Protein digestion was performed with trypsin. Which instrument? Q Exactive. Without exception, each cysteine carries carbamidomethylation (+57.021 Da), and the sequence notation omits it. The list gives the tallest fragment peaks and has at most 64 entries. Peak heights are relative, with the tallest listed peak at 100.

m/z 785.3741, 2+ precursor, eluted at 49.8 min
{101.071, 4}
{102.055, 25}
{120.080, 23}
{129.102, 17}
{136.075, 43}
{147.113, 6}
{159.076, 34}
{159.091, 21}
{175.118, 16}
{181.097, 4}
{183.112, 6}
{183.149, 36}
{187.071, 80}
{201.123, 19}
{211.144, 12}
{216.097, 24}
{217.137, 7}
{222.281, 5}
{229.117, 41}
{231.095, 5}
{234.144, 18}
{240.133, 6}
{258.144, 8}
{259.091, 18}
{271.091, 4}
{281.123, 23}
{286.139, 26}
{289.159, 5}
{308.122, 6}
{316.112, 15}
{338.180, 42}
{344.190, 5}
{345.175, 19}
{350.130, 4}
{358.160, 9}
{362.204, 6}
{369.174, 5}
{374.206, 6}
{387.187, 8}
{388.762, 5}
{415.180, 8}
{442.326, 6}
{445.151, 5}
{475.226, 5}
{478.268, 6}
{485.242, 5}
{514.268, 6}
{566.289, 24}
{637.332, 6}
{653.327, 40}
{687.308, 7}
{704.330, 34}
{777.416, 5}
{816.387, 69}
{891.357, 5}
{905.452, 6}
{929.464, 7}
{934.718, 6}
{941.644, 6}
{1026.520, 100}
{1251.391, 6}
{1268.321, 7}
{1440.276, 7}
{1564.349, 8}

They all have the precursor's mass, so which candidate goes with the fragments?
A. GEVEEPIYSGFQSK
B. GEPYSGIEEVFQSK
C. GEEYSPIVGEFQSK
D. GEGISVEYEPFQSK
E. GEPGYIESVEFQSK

Which one? A, GEVEEPIYSGFQSK.

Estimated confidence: 99%
Marked peaks:
101.071 → imm. Q
102.055 → imm. E
120.080 → imm. F
129.102 → y1-H2O
136.075 → imm. Y
147.113 → y1
159.076 → a2
183.149 → int PI-CO
187.071 → b2
201.123 → int EV-CO
211.144 → int PI
216.097 → int QS
229.117 → int EV
231.095 → int EE-CO
234.144 → y2
258.144 → a3
259.091 → int EE
286.139 → b3
308.122 → int YSG
344.190 → y3-H2O
345.175 → y3-NH3
358.160 → int EVE
362.204 → y3
374.206 → int PIY
387.187 → a4
415.180 → b4
566.289 → y5
653.327 → y6
816.387 → y7
929.464 → y8
1026.520 → y9